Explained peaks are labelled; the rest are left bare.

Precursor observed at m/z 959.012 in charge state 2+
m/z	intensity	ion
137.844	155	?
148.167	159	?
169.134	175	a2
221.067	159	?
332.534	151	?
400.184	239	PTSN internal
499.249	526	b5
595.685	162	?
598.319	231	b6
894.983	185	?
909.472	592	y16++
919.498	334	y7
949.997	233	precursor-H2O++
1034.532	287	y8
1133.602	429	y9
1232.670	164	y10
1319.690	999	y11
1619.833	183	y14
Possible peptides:
* VPTSNVSVVDLTC[Carbamidomethyl]RLEK: very strong
Formula: C81H141N23O28S
Calculated mass: 1916.0037 Da
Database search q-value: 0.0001
Organism: Aspergillus brasiliensis
Stretches of unproven order: P2-T3, S4-N5, L11-K17

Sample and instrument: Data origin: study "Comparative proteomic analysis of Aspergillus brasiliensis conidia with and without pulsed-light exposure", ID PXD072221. Source organism: Aspergillus brasiliensis CBS 101740. The sample: strain: CBS 101740; material: conidia; treatment: pulsed light; dose: 1.24 J/cm2. Proteolysis: trypsin. Tandem mass spectra were obtained on Q Exactive HF.